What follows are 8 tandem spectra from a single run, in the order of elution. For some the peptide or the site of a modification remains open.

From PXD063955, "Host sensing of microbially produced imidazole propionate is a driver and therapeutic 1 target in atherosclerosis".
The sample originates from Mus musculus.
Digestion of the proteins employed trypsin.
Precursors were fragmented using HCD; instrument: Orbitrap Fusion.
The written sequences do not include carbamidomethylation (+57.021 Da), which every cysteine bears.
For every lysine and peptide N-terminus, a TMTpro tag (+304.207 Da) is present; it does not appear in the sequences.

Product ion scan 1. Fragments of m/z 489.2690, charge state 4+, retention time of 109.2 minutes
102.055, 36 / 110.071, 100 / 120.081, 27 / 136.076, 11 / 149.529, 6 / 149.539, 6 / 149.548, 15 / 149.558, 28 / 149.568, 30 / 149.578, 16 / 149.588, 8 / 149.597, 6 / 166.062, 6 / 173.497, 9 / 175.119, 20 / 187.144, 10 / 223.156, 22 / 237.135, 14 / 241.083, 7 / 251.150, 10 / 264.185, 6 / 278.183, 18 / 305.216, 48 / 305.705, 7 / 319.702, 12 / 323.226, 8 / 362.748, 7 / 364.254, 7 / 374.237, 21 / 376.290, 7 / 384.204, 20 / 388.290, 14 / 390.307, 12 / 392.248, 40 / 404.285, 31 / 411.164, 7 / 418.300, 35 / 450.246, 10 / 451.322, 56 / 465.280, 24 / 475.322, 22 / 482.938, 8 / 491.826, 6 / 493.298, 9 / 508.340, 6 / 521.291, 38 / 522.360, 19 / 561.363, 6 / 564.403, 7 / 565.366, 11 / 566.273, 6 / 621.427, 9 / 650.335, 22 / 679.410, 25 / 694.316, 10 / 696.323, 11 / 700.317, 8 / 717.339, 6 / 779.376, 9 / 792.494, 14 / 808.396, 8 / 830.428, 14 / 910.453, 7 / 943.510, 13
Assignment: SEEEFVHINNK [high]
Precursor mass error: +0.8 ppm; Bonds covered: 9 of 10; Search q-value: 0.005; Measured neutral mass: 1953.047 Da; Order not fixed by the main ion series: F5-V6
Fragment matches:
110.07	H immonium
451.32	y(1)
305.22	intact tag
392.25	b(1)
521.29	b(2)
102.06	E immonium
120.08	F immonium
679.41	y(3)
465.28	y(5)^2
650.34	b(3)
384.20	internal-FVH
792.49	y(4)
565.37	y(2)
779.38	b(4)
493.30	a(2)
364.25	a(1)

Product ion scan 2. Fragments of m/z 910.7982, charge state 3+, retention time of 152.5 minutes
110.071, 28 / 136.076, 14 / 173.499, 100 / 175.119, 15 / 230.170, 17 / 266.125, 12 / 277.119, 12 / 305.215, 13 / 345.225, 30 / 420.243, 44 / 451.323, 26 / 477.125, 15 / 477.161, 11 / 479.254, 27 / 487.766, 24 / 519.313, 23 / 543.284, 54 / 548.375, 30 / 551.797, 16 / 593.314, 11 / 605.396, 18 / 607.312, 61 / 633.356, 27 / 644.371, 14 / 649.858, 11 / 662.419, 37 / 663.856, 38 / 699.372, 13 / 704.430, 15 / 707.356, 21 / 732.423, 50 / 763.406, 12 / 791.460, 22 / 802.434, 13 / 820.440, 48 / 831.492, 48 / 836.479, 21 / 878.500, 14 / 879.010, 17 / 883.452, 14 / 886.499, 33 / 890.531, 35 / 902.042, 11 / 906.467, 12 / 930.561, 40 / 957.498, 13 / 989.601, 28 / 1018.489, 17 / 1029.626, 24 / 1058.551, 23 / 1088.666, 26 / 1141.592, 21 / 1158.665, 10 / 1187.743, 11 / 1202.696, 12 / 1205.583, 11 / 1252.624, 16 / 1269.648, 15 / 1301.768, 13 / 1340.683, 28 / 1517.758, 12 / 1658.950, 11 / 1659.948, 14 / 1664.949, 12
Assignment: DGETIHQQLAQM[Oxidation]GDLEAIDVAR [high]
Precursor mass error: +4.1 ppm; Bonds covered: 14 of 21; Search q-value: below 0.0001; Measured neutral mass: 2729.373 Da; Order not fixed by the main ion series: G2-T4, G13-D14, L15-E16, A17-D19, V20-A21
Fragment matches:
607.31	b(8)^2
543.28	b(7)^2
820.44	b(5)
420.24	b(1)
663.86	b(9)^2
886.50	y(8)
345.23	y(3)
1340.68	y(13)-CH4SO
110.07	H immonium
479.25	b(6)^2
1058.55	y(10)
707.36	b(4)
1141.59	y(11)-CH4SO
1269.65	y(12)-CH4SO
175.12	y(1)
644.37	y(6)
699.37	b(10)^2
957.50	b(6)
305.22	intact tag
802.43	b(5)-H2O
763.41	b(11)^2
1517.76	y(14)
1205.58	y(11)

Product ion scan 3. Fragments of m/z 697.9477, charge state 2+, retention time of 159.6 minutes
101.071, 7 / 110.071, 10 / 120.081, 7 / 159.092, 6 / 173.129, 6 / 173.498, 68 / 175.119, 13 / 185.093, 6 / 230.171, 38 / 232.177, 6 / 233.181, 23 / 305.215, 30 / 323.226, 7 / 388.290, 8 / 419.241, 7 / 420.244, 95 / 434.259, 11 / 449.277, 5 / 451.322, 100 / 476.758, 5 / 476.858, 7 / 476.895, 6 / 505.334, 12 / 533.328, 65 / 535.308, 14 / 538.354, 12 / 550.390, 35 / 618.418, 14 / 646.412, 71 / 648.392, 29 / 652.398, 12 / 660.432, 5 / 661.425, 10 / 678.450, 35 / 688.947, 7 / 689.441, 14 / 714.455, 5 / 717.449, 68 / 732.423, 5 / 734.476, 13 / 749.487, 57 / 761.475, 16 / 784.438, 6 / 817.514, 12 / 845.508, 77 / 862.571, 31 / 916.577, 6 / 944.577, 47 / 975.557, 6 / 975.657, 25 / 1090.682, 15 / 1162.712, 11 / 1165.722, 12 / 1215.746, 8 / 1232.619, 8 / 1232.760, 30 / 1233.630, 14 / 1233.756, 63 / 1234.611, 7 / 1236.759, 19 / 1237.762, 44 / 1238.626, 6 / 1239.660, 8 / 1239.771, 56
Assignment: DILAQVK [high]
Precursor mass error: +1.3 ppm; Bonds covered: 6 of 6; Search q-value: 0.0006; Measured neutral mass: 1393.881 Da; Order not fixed by the main ion series: none
Fragment matches:
451.32	y(1)
420.24	b(1)
845.51	b(5)
646.41	b(3)
717.45	b(4)
533.33	b(2)
749.49	y(4)
944.58	b(6)
678.45	y(3)
550.39	y(2)
862.57	y(5)
305.22	intact tag
975.66	y(6)
618.42	a(3)
689.44	p-NH3^2
505.33	a(2)
817.51	a(5)
661.43	y(3)-NH3
688.95	p-H2O^2
101.07	Q immonium
916.58	a(6)

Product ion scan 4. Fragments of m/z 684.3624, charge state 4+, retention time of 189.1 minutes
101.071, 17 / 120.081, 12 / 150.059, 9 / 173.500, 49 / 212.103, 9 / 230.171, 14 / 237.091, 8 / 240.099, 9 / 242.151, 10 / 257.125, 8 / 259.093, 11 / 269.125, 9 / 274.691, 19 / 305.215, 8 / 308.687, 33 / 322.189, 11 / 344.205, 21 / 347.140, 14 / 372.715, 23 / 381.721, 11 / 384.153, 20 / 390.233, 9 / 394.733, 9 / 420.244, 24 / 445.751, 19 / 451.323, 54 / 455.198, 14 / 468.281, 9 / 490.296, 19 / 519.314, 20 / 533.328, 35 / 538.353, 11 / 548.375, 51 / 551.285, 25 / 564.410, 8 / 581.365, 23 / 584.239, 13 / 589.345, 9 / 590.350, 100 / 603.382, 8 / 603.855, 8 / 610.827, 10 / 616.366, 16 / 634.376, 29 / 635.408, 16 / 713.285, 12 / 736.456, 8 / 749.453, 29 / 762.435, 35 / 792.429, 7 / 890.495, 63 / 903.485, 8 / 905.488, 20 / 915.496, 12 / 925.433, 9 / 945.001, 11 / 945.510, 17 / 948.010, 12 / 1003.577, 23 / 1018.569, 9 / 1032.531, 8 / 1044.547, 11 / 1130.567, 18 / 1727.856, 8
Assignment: DVAPPMEEEIVPGNDTTSPK [fairly high]
Precursor mass error: +6.5 ppm; Bonds covered: 10 of 19; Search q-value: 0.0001; Measured neutral mass: 2733.420 Da; Order not fixed by the main ion series: P4-M6, E8-V11, P12-T16
Fragment matches:
590.35	b(3)
451.32	y(1)
548.38	y(2)
420.24	b(1)
384.15	internal-PGND
519.31	b(2)
274.69	y(2)^2
635.41	y(3)
455.20	internal-PPME
584.24	internal-PPMEE
915.50	b(6)
713.29	internal-PPMEEE
1044.55	b(7)
610.83	y(9)^2
269.13	internal-PGN
736.46	y(4)
305.22	intact tag

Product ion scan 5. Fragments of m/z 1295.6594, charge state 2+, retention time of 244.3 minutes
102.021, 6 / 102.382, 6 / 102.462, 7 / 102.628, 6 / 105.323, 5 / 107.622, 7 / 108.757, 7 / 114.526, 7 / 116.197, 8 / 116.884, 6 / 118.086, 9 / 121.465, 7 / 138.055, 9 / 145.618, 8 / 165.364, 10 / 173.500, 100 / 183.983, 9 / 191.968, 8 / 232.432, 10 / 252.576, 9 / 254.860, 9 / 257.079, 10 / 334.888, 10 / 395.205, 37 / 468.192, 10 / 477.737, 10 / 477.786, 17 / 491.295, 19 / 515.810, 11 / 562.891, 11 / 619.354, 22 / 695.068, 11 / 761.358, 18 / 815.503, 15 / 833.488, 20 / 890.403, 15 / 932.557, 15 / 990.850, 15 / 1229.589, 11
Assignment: WQLTVATEQPELEGPPDGYR [fairly high]
Precursor mass error: +0.3 ppm; Bonds covered: 8 of 19; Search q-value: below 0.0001; Measured neutral mass: 2589.304 Da; Order not fixed by the main ion series: L3-T4, A6-Q9, P10-L12, G14-D17, G18-R20
Fragment matches:
395.21	y(3)
619.35	b(2)
833.49	b(4)
491.30	b(1)
761.36	y(7)
890.40	y(8)
932.56	b(5)
1229.59	y(11)

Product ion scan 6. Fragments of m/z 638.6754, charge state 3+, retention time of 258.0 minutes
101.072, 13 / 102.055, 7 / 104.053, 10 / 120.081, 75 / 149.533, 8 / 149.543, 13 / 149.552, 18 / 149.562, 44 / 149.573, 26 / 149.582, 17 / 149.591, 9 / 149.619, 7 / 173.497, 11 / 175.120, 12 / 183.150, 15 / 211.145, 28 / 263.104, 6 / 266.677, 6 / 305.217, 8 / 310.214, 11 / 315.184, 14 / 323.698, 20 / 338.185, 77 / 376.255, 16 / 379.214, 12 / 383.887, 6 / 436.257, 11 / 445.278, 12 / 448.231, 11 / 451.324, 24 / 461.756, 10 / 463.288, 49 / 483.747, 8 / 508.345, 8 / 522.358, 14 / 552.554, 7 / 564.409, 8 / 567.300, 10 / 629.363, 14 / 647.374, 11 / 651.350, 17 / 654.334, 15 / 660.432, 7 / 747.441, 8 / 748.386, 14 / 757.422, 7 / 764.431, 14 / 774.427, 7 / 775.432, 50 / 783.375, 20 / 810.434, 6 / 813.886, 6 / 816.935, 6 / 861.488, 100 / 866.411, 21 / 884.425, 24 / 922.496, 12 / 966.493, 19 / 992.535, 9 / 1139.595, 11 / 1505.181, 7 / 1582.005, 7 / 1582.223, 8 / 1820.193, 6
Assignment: ASPSQFMPLVVDYR [high]
Precursor mass error: +0.1 ppm; Bonds covered: 10 of 13; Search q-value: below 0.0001; Measured neutral mass: 1913.004 Da; Order not fixed by the main ion series: P3-S4, V10-D12
Fragment matches:
861.49	y(7)
338.19	y(2)
120.08	F immonium
775.43	b(5)
463.29	b(2)
211.15	internal-PL
651.35	y(5)
376.26	b(1)
183.15	internal-PL-CO
629.36	b(4)-H2O
764.43	y(6)
101.07	Q immonium
445.28	b(2)-H2O
922.50	b(6)
175.12	y(1)
1139.60	y(9)
647.37	b(4)
310.21	internal-PLV
104.05	M immonium
992.54	y(8)
747.44	a(5)
305.22	intact tag
757.42	b(5)-H2O

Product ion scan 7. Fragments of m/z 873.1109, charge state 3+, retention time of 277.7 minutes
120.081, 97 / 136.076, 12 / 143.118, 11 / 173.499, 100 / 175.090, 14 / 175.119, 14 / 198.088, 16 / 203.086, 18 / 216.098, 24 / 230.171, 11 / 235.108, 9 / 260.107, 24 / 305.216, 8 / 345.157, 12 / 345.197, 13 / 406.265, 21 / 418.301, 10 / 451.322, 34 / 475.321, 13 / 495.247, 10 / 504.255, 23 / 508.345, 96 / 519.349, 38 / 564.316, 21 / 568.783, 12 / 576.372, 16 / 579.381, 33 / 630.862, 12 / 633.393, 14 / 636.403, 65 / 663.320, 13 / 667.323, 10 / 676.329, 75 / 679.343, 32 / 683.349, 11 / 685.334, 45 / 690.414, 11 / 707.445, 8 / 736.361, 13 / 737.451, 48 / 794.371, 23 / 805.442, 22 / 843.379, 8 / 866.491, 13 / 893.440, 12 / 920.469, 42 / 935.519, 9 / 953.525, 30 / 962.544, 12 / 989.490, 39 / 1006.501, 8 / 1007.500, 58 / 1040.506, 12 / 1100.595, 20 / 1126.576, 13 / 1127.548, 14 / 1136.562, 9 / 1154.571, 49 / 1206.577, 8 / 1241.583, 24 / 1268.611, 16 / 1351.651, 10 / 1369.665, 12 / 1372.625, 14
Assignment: ILTSQDVQALACGLCPAQPDR [medium]
Measured neutral mass: 2616.311 Da
Fragment matches:
175.12	y(1)
962.54	b(6)
683.35	y(6)
418.30	b(1)
843.38	y(7)
305.22	intact tag

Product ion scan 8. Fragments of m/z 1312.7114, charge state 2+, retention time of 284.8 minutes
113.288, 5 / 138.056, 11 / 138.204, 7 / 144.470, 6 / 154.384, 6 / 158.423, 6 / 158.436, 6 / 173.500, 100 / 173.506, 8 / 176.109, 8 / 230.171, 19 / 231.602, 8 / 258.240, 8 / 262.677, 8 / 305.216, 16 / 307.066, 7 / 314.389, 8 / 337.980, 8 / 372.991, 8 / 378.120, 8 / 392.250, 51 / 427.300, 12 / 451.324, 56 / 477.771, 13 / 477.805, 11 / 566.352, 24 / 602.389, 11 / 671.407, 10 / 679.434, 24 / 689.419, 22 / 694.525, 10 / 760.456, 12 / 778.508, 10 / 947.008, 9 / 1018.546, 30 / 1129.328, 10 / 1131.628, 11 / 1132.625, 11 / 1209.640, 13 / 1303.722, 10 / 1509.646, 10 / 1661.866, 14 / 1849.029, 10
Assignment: SPLSAEELTAIEDEGVLDK [high]
Precursor mass error: -0.3 ppm; Bonds covered: 11 of 18; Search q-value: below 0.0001; Measured neutral mass: 2623.408 Da; Order not fixed by the main ion series: P2-L3, T9-A10, I11-G15
Fragment matches:
451.32	y(1)
392.25	b(1)
1018.55	b(7)
679.43	y(3)
566.35	y(2)
689.42	b(4)
305.22	intact tag
760.46	b(5)
1132.63	b(8) isotope
602.39	b(3)
1131.63	b(8)
778.51	y(4)
1303.72	b(10)
671.41	b(4)-H2O